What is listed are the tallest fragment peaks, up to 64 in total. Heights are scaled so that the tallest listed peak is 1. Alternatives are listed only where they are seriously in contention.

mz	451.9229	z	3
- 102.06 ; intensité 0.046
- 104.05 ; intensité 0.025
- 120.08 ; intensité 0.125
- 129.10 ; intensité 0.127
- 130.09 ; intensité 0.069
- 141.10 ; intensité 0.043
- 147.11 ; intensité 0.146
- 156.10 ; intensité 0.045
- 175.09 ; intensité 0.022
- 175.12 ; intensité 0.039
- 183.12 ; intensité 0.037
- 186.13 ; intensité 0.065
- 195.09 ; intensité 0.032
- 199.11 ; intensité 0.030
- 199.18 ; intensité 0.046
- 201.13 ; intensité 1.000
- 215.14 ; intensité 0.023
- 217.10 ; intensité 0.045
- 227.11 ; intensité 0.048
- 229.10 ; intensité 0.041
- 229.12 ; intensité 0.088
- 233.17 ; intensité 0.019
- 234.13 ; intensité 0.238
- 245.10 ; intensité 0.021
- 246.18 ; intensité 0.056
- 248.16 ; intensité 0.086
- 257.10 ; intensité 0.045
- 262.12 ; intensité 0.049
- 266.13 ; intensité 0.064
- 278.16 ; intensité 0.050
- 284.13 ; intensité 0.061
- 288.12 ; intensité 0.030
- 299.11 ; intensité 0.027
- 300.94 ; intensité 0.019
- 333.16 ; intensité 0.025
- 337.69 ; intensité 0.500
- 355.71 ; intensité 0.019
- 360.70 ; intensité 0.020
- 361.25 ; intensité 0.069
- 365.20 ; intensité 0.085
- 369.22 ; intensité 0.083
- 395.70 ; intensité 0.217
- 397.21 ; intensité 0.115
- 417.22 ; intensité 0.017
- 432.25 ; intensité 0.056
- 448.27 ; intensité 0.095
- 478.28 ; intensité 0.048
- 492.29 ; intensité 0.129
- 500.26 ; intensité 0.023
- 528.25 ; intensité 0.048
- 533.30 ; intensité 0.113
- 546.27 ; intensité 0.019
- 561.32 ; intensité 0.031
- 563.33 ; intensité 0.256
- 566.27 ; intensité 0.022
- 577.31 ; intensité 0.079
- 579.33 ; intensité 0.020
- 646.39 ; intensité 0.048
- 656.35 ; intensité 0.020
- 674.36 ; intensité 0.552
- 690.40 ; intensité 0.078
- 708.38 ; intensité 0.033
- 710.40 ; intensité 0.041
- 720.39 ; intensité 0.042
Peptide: GHAVITELTGEVK
How sure: 0.90
Chemical formula: C59H100N16O20
Theoretical neutral mass: 1352.7300 Da
Precursor mass error: +12.5 ppm
Explained intensity: 17%
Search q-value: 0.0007
Protein match: DNA-directed RNA polymerase subunit beta' (rpoC, P77839)
Taxon: Brochothrix thermosphacta
Fragment ions:
147.11,y1
129.10,y1-H2O
533.30,y5
365.20,b4
130.09,y1-NH3
266.13,b3
432.25,y4
246.18,y2
478.28,b5
646.39,y6
102.06,imm. E
708.38,b7
195.09,b2
561.32,b6-H2O
579.33,b6

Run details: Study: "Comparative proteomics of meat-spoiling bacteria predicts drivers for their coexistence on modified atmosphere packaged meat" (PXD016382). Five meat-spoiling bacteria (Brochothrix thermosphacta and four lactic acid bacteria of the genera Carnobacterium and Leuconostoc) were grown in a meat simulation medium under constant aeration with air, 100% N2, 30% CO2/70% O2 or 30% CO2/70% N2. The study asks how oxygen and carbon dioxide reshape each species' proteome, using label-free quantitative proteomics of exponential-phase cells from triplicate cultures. Protease: trypsin. Tandem mass spectra were obtained on Q Exactive HF-X by means of HCD fragmentation.